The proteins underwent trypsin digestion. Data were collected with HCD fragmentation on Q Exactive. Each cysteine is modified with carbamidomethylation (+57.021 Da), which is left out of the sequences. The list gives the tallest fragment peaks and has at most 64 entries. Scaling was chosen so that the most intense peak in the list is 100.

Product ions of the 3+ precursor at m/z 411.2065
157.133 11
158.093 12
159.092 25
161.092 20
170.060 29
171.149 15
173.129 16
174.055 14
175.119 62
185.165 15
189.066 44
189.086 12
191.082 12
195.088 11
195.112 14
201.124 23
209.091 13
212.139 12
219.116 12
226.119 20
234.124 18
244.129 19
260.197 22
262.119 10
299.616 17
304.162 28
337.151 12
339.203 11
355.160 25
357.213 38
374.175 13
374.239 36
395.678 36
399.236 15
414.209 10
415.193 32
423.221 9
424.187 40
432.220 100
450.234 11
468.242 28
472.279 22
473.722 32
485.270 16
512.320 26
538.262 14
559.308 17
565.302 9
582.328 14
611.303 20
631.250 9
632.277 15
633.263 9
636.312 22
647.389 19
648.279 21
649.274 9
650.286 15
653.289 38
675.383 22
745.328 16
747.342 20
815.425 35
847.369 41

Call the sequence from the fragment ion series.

In neutral form, the 3+ precursor at m/z 411.2065 has a mass of 1230.598 Da.

Take water plus a proton (19.018) as the start and read the y series from the C-terminus:
y1 175.119: +156.101 = R
y2 304.162: +129.043 = E
y3 432.220: +128.058 = Q
y(n) 650.286: +218.066 = tentatively A + M(+15.99), or M + S, order unknown
y(n) 747.342: +97.056 = P
MH+ minus the last y ion: 484.26 = a gap of unknown composition

b series, read from the N-terminus, beginning at a proton (1.007):
b2 244.129: +243.122 = tentatively D + K, or R + S, order unknown
b3 357.213: +113.084 = L/I
b4 485.270: +128.057 = Q
b5 582.328: +97.058 = P

Result: [gap 243.122]LQP[gap 218.066]QER, incomplete where a mass is shown. Each L may be isoleucine.

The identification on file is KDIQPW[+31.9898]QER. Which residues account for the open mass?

243.122 = KD (calculated 243.122)
218.066 = W[+31.9898] (calculated 218.069)
Whole peptide: calculated 1230.599 Da, measured 1230.598.

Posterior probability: 0.90
Peak assignments: 175.119 (y1 +R); 304.162 (y2 +E); 432.220 (y3 +Q); 650.286 (y4 +W[+31.9898]); 747.342 (y5 +P); 374.175 (y5++); 244.129 (b2 +KD); 357.213 (b3 +I); 485.270 (b4 +Q); 582.328 (b5 +P); 158.093 (y1-NH3); 414.209 (y3-H2O); 415.193 (y3-NH3); 632.277 (y4-H2O); 633.263 (y4-NH3); 226.119 (b2-H2O); 339.203 (b3-H2O); 468.242 (b4-NH3); 565.302 (b5-NH3); 159.092 (imm W)